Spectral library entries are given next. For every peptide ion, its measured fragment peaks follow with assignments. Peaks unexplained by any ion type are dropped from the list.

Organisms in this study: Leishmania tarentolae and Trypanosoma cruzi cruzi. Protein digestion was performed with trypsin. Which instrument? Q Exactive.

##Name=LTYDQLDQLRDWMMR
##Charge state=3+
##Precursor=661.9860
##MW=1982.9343
1) 187.144 / 100 (a2)
2) 885.410 / 56 (y13(2+))
3) 215.139 / 53 (b2)
4) 623.280 / 43 (y4)
5) 175.119 / 42 (y1)
6) 746.361 / 33 (y11(2+))
7) 803.877 / 32 (y12(2+))
8) 237.123 / 30 (int. TY-28)
9) 935.930 / 28 (y14(2+))
10) 568.281 / 22 (y8(2+))
11) 197.129 / 13 (b2-18)
12) 625.792 / 12 (y9(2+))
13) 407.157 / 12 (int. YDQ)
14) 244.093 / 11 (int. DQ)
15) 682.335 / 10 (y10(2+))
16) 279.097 / 9 (int. YD)
17) 306.159 / 9 (y2)
18) 1233.551 / 7 (y9-17)
19) 265.120 / 7 (int. TY)
20) 251.103 / 7 (int. YD-28)
21) 737.844 / 7 (y11-17(2+))
22) 380.147 / 7 (int. TYD)
How sure: very strong

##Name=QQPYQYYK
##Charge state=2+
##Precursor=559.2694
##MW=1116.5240
1) 861.416 / 100 (y6)
2) 84.045 / 56 (imm Q-17)
3) 136.075 / 48 (imm Y)
4) 240.098 / 45 (b2-17)
5) 389.180 / 44 (int. QPY)
6) 147.113 / 40 (y1)
7) 101.071 / 39 (a1)
8) 239.113 / 38 (b2-18)
9) 129.102 / 35 (y1-18)
10) 550.266 / 33 (p-18(2+))
11) 310.176 / 32 (y2)
12) 431.209 / 30 (y6(2+))
13) 764.360 / 27 (y5)
14) 552.244 / 25 (int. PYQY)
15) 261.124 / 25 (int. PY)
16) 473.238 / 24 (y3)
17) 130.086 / 23 (y1-17)
18) 257.124 / 22 (b2)
19) 233.128 / 21 (int. PY-28)
20) 292.129 / 19 (int. YQ)
21) 584.267 / 16 (y4-17)
22) 627.289 / 15 (b5-18)
23) 715.309 / 15 (int. PYQYY)
24) 84.081 / 14 (imm K-17)
25) 455.195 / 14 (int. YQY)
26) 601.293 / 13 (y4)
27) 790.351 / 11 (b6-18)
28) 583.290 / 8 (y4-18)
How sure: very strong

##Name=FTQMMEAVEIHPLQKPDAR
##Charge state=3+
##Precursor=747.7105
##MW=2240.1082
1) 246.156 / 100 (y2)
2) 924.526 / 93 (y8)
3) 221.129 / 35 (a2)
4) 1061.585 / 35 (y9)
5) 359.171 / 33 (b3-18)
6) 231.113 / 31 (b2-18)
7) 377.182 / 27 (b3)
8) 230.114 / 20 (int. TQ)
9) 458.236 / 17 (y4)
10) 249.123 / 16 (b2)
11) 261.090 / 11 (int. ME)
12) 586.333 / 11 (y5)
13) 1174.667 / 10 (y10)
14) 332.128 / 9 (int. MEA)
15) 175.119 / 9 (y1)
16) 1303.708 / 9 (y11)
17) 714.388 / 9 (y6)
18) 232.112 / 8 (int. QM-28)
19) 508.223 / 8 (b4)
20) 300.155 / 8 (int. EAV)
21) 374.122 / 7 (int. MME-18)
22) 251.150 / 7 (int. IH)
23) 260.107 / 7 (int. QM)
24) 361.152 / 7 (int. TQM)
25) 429.199 / 6 (int. EAVE)
26) 867.456 / 6 (y15(2+))
27) 380.196 / 6 (int. EIH)
28) 392.130 / 5 (int. MME)
29) 463.168 / 5 (int. MMEA)
How sure: very strong

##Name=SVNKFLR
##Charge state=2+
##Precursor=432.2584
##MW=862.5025
1) 159.113 / 100 (a2)
2) 84.081 / 34 (imm K-17)
3) 175.119 / 27 (y1)
4) 72.082 / 26 (imm V)
5) 677.409 / 26 (y5)
6) 435.269 / 16 (y3)
7) 187.108 / 15 (b2)
8) 86.097 / 12 (imm L/I)
9) 87.056 / 11 (imm N)
10) 60.045 / 11 (a1)
11) 563.368 / 10 (y4)
12) 660.382 / 8 (y5-17)
How sure: strong

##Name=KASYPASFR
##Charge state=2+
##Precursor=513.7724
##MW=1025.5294
1) 84.081 / 100 (imm K-17)
2) 577.308 / 47 (y5)
3) 827.403 / 44 (y7)
4) 898.441 / 30 (y8)
5) 740.370 / 16 (y6)
6) 175.119 / 13 (y1)
7) 120.081 / 9 (imm F)
8) 136.075 / 8 (imm Y)
9) 101.108 / 7 (a1)
10) 200.139 / 6 (b2)
11) 809.390 / 6 (y7-18)
12) 480.255 / 5 (y4)
How sure: very strong